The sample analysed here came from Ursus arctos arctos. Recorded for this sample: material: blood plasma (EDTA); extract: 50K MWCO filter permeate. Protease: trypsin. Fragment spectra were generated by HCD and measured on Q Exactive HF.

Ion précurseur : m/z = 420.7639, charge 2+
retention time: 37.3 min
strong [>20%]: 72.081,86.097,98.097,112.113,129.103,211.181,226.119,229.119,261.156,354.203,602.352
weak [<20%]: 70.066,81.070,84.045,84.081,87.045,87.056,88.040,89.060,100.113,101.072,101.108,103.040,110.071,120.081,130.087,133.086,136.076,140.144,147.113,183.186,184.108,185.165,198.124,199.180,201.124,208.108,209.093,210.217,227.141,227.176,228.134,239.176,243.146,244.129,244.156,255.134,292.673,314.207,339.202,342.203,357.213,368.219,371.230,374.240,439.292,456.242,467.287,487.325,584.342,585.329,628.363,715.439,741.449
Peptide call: [Delta:H(2)C(2)]-VLDLINK
Conf.: 90%
Modified residues: an acetaldehyde adduct on the N-terminus | Calculated mass: 839.5117 Da | Precursor mass error: +1.9 ppm | Matched intensity: 73% | Bonds covered: 6 of 6 | Precursor neutral mass: 839.513 Da | Order taken from the database: none
Fragment ions: 72.081 is Imm-V, 84.081 is Imm-K-NH3, 86.097 is Imm-L/I, 87.056 is Imm-N, 88.040 is Imm-D, 98.097 is a1+, 101.108 is Imm-K, 129.103 is y1-H2O+, 130.087 is y1-NH3+, 147.113 is y1+, 199.180 is LI-CO internal, 201.124 is LD-CO internal, 211.181 is a2+, 227.176 is LI internal, 228.134 is IN internal, 229.119 is LD internal, 239.176 is b2+, 243.146 is y2-H2O+, 244.129 is y2-NH3+, 261.156 is y2+, 292.673 is y5-H2O++, 342.203 is LDL internal, 354.203 is b3+, 357.213 is y3-NH3+, 374.240 is y3+, 439.292 is a4+, 467.287 is b4+, 487.325 is y4+, 584.342 is y5-H2O+, 585.329 is y5-NH3+, 602.352 is y5+, 715.439 is y6+